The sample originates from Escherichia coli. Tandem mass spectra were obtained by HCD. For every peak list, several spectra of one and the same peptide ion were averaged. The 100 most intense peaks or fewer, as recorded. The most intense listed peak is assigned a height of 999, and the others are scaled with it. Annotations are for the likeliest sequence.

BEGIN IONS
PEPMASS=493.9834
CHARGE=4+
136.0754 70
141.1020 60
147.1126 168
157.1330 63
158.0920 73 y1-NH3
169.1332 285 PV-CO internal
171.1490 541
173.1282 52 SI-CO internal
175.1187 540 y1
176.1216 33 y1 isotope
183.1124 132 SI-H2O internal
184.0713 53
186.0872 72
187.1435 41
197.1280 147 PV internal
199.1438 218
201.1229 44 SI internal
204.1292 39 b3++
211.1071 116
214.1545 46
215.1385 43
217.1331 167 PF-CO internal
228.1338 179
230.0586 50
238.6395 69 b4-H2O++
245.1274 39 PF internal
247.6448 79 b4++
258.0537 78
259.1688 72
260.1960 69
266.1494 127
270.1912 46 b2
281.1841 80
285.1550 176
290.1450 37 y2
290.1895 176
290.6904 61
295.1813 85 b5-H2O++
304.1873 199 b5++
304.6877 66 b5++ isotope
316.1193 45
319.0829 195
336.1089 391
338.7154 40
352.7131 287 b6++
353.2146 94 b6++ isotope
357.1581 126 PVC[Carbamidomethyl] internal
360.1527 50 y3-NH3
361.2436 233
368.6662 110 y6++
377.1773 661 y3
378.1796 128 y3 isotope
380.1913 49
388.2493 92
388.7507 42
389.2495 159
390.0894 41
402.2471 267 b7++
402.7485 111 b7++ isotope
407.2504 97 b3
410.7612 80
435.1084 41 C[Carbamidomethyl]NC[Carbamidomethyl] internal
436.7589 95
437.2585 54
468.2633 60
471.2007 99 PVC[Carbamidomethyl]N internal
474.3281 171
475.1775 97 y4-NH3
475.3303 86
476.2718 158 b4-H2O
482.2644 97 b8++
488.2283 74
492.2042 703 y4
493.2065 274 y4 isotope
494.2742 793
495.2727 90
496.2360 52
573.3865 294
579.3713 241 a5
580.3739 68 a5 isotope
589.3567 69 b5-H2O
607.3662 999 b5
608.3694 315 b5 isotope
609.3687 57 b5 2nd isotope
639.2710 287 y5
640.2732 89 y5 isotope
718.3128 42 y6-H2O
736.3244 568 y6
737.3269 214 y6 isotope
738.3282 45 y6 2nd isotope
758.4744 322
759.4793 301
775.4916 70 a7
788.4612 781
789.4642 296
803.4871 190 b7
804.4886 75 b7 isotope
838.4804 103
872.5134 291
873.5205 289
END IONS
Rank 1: RLHSIPVC[Carbamidomethyl]NC[Carbamidomethyl]PFN[Deamidated]SDR - confident
Modified residues: carbamidomethylation on C8, carbamidomethylation on C10 and deamidation on N13 | Elemental formula: C82H129N27O26S2 | Monoisotopic mass: 1971.9044 Da | Intensity explained: 52% | Order not fixed by the main ion series: R1-L2, N9-C10